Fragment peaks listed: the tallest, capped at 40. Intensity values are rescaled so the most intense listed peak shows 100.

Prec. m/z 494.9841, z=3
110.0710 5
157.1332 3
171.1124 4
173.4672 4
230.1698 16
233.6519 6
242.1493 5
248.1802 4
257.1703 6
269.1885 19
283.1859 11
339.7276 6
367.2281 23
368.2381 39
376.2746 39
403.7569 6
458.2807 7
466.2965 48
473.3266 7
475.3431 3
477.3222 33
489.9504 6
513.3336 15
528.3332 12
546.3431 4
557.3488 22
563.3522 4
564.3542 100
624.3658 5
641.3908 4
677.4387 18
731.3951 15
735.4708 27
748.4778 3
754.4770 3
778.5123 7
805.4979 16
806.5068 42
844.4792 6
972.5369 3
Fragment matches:
376.2746,y1
477.3222,y2
564.3542,y3
677.4387,y4
748.4778,y5
805.4979,y6
367.2281,b1
466.2965,b2
233.6519,b2(2+)
283.1859,b3(2+)
339.7276,b4(2+)
735.4708,b5
368.2381,b5(2+)
806.5068,b6
403.7569,b6(2+)
546.3431,y3-H2O
778.5123,a6
171.1124,int. IG
242.1493,int. IGA
110.0710,Imm-H
230.1698,cleaved tag
Rank 1: [TMT6plex]-HVVIGAISTK[TMT6plex]
Estimated probability: 0.99
Lower-ranked matches: none close
Calculated monoisotopic mass: 1481.9335 Da
Error: -2.1 ppm
Share of listed intensity explained: 76%
Bond coverage: 9 of 9
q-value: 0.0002
Measured neutral mass: 1481.930 Da

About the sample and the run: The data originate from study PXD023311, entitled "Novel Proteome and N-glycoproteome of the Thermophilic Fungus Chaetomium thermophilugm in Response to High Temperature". The biological source of the sample is Thermochaetoides thermophila. Sample conditions: strain: CGMCC 3.17990; material: mycelium; medium: CCM medium; time: 3 days growth; temperature: 30, 50 and 55 °C mixed in one TMT set; fraction: 10. Enzyme: trypsin. Instrument used: Q Exactive Plus. Fragmentation used: HCD.